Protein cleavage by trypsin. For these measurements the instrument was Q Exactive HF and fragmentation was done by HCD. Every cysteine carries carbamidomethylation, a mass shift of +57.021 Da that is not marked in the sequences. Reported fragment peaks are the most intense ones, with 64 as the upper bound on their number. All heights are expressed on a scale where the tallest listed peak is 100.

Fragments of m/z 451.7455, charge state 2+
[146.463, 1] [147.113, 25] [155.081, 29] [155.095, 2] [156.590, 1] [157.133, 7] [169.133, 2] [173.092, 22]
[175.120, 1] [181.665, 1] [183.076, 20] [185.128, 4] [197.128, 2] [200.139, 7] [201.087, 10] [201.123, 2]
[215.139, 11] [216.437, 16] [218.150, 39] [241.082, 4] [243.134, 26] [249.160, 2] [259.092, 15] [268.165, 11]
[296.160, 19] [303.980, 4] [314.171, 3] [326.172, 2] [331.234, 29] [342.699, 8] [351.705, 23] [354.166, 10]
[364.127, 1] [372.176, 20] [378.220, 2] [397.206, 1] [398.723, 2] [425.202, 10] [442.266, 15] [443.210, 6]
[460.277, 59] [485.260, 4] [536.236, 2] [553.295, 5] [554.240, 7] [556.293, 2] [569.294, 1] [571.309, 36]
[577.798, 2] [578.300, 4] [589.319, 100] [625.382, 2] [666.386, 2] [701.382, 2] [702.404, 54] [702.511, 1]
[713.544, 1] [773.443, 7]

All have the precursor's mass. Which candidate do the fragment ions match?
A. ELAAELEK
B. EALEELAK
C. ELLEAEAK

EALEELAK, listed as B. Match counts for b and y ions: 5 for A, 11 for B and 6 for C.

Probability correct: 0.99
Assigned peaks: 147.113 is y1 +K, 218.150 is y2 +A, 331.234 is y3 +L, 460.277 is y4 +E, 589.319 is y5 +E, 702.404 is y6 +L, 351.705 is y6 2+, 773.443 is y7 +A, 201.087 is b2 +EA, 314.171 is b3 +L, 443.210 is b4 +E, 200.139 is y2-H2O, 201.123 is y2-NH3, 442.266 is y4-H2O, 571.309 is y5-H2O, 342.699 is y6-H2O 2+, 378.220 is y7-H2O 2+, 183.076 is b2-H2O, 296.160 is b3-H2O, 425.202 is b4-H2O, 554.240 is b5-H2O, 173.092 is a2, 157.133 is int AL-CO, 185.128 is int AL, 215.139 is int LE-CO, 241.082 is int EE-H2O, 243.134 is int LE, 259.092 is int EE, 354.166 is int LEE-H2O, 372.176 is int LEE, 485.260 is int LEEL